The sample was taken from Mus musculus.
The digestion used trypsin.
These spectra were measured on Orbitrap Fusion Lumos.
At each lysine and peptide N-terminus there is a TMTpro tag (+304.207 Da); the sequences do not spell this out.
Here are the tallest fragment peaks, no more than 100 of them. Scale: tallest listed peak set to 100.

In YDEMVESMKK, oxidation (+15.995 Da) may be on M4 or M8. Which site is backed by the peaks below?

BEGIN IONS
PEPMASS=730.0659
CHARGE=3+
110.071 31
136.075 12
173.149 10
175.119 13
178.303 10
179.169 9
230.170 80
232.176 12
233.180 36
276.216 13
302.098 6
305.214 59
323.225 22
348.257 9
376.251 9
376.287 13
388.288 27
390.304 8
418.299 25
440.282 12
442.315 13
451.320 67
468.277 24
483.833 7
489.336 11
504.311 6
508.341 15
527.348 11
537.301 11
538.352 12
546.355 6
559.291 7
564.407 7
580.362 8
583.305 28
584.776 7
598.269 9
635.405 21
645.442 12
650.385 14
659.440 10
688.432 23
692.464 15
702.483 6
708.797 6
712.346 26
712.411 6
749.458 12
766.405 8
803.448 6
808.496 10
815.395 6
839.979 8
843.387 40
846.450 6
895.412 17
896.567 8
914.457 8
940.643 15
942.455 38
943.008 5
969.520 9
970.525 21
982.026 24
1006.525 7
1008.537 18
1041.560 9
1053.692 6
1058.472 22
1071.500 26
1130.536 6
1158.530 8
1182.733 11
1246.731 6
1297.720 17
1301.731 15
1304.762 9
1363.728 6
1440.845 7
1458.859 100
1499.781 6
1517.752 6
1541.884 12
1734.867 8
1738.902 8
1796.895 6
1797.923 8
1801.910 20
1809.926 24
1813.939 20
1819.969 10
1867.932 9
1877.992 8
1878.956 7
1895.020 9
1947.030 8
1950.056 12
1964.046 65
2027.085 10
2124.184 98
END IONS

Evidence: b4 at 843.387, b5 at 942.455 and b6 at 1071.500. Fits M8. Does not fit M4. The site of modification is M8; the peptide is YDEMVESM(ox)KK.

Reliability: 99%
Peak annotations: 451.320: y1; 305.214: tag ion; 843.387: b4; 942.455: b5; 583.305: b2; 1071.500: b6; 712.346: b3; 468.277: b1; 442.315: y2²⁺; 136.075: immonium Y; 1541.884: y8-CH4SO; 440.282: a1; 1182.733: y5-CH4SO; 914.457: a5; 1158.530: b7; 815.395: a4; 1130.536: a7; 803.448: y8²⁺; 1053.692: y4-CH4SO; 1246.731: y5